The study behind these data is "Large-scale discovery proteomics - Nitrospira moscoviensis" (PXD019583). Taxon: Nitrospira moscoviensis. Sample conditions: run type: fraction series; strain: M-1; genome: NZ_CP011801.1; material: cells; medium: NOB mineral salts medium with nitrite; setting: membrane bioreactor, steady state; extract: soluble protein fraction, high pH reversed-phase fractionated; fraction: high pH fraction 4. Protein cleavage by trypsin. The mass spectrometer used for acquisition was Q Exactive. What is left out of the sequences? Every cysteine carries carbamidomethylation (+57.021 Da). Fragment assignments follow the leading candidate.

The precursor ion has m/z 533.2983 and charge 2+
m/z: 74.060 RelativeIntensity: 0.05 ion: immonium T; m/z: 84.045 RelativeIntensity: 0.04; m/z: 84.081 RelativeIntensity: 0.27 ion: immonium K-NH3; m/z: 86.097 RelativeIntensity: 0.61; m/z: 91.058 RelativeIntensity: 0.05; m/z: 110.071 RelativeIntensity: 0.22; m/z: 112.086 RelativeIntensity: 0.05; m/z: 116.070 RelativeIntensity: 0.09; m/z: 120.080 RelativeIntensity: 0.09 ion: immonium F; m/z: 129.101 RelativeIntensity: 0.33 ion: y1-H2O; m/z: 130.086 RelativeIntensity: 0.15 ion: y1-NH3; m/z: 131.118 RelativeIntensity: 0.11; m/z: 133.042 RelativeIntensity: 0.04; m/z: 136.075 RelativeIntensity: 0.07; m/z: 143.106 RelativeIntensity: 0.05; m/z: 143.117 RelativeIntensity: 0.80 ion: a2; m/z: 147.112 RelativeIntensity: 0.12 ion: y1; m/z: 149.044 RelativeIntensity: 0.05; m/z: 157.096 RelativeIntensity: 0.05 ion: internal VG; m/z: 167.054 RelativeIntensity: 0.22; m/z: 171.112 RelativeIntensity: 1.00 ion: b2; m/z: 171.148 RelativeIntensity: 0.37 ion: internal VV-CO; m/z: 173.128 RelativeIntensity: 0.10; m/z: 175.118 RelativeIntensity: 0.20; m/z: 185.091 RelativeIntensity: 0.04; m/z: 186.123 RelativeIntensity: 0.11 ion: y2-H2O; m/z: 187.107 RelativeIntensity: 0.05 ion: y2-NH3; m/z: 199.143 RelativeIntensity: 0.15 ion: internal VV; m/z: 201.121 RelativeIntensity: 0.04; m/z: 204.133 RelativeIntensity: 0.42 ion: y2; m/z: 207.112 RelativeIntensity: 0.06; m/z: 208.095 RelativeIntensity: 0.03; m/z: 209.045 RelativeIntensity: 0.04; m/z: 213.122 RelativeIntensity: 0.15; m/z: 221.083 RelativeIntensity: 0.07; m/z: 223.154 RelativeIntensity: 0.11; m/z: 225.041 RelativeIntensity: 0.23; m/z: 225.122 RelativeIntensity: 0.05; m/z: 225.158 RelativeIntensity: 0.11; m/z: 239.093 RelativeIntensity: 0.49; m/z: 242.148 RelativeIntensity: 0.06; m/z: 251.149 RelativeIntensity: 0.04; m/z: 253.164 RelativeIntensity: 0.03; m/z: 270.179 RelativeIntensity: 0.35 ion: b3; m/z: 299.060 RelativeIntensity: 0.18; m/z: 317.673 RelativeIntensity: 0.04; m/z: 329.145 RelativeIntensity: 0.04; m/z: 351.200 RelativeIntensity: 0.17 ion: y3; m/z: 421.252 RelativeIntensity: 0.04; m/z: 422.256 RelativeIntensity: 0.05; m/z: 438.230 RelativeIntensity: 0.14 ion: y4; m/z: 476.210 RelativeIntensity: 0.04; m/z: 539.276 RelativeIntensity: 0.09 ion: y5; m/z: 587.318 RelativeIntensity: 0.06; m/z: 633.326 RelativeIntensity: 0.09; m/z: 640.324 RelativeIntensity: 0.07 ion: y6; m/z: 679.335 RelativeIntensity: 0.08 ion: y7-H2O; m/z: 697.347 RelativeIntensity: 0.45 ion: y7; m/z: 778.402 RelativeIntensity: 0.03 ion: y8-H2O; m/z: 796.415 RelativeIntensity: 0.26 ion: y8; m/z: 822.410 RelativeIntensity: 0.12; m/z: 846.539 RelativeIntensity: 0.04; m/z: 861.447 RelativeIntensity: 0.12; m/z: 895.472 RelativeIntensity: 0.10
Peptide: AVVVGTTSFGK (almost certain, 99%)
Elemental formula: C48H80N12O15; Mass error: -4.3 ppm; Matched intensity: 56%; Backbone bonds with an ion: 9 of 10; From protein: Carboxy-terminal-processing protease (ctpA, A0A0K2GG72); Measured neutral mass: 1064.582 Da; Order not shown by the fragments: A1-V2